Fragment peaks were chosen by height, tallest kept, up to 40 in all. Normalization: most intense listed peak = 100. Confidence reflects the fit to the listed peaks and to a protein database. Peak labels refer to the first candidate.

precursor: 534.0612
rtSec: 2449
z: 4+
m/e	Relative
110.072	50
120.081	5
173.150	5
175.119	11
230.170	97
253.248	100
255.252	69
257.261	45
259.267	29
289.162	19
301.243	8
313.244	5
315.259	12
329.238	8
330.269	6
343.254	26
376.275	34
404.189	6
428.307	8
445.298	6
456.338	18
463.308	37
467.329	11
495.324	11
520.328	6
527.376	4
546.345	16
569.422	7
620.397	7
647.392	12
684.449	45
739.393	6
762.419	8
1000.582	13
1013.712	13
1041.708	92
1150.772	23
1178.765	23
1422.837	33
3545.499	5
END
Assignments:
376.275  y1 +K(tmt)
463.308  y2 +S
343.254  b1 +(tmt)-I
456.338  b2 +I
569.422  b3 +L
684.449  b4 +D
1041.708  b5 +K(tmt)
1178.765  b6 +H
1422.837  b8 +ED
445.298  y2-H2O
546.345  y3-CH4SO
647.392  y4-CH4SO
762.419  y5-CH4SO
315.259  a1
1013.712  a5
1150.772  a6
467.329  int K(tmt)H-CO
495.324  int K(tmt)H
739.393  int DK(tmt)HE
110.072  imm(H)
230.170  tag ion
Assignment: (tmt)-IILDK(tmt)HEDTM(ox)SK(tmt) [99%]
Elemental formula: C85[13C]12H164N19[15N]3O28S
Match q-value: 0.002
Protein: 26S proteasome non-ATPase regulatory subunit 1 homolog (KIW84_070205, A0A9D4ZTB4)
Protein positions: 731-742
Organism: Pisum sativum
Residues whose order the peaks leave open: E7-D8, T9-M10

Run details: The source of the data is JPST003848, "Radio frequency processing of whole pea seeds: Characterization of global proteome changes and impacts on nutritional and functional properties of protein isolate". organism=Lathyrus oleraceus subsp. oleraceus. Sample details: material: seed protein isolate. Proteolysis was carried out with trypsin. Mass spectrometer used: Q Exactive.